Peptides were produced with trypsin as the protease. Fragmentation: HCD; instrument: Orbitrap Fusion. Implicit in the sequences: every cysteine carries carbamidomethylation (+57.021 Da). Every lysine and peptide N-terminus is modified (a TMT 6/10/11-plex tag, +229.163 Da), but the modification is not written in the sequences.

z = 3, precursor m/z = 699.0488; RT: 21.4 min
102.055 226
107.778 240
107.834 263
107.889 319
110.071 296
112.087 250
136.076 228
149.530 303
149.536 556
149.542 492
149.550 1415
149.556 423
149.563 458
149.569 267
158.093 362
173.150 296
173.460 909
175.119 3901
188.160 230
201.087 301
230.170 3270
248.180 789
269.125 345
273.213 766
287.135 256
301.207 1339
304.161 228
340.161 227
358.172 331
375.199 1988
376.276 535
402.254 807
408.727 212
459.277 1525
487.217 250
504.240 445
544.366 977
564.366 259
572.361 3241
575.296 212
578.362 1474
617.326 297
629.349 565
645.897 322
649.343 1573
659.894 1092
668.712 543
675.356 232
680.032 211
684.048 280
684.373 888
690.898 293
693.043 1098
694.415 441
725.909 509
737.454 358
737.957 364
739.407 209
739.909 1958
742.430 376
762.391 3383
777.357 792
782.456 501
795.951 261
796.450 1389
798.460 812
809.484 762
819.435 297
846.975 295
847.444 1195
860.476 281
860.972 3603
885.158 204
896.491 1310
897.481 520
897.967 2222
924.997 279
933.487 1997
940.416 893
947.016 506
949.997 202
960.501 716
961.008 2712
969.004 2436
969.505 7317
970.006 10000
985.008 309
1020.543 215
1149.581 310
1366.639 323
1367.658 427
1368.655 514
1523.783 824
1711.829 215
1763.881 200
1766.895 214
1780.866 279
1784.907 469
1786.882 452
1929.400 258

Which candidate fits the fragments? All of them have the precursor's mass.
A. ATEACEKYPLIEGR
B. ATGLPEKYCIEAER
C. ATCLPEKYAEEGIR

ATGLPEKYCIEAER (B).

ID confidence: very high, 99%
Assigned peaks: 102.055 -> imm(E); 112.087 -> imm(R-NH3); 136.076 -> imm(Y); 158.093 -> y1-NH3; 175.119 -> y1; 201.087 -> int EA; 230.170 -> cleaved tag; 273.213 -> a1; 287.135 -> y2-NH3; 301.207 -> b1; 304.161 -> y2; 358.172 -> y3-NH3; 375.199 -> y3; 402.254 -> b2; 459.277 -> b3; 487.217 -> y4-NH3; 504.240 -> y4; 544.366 -> a4; 572.361 -> b4; 578.362 -> b7^2+; 617.326 -> y5; 649.343 -> y8^2+; 659.894 -> b8^2+; 693.043 -> prec-H2O^3+; 739.909 -> b9^2+; 762.391 -> y10^2+; 777.357 -> y6; 796.450 -> b10^2+; 798.460 -> b6; 847.444 -> y12^2+; 860.972 -> b11^2+; 896.491 -> b12^2+; 897.967 -> y13^2+; 940.416 -> y7; 961.008 -> b13^2+; 1020.543 -> int PEKYCI; 1523.783 -> y10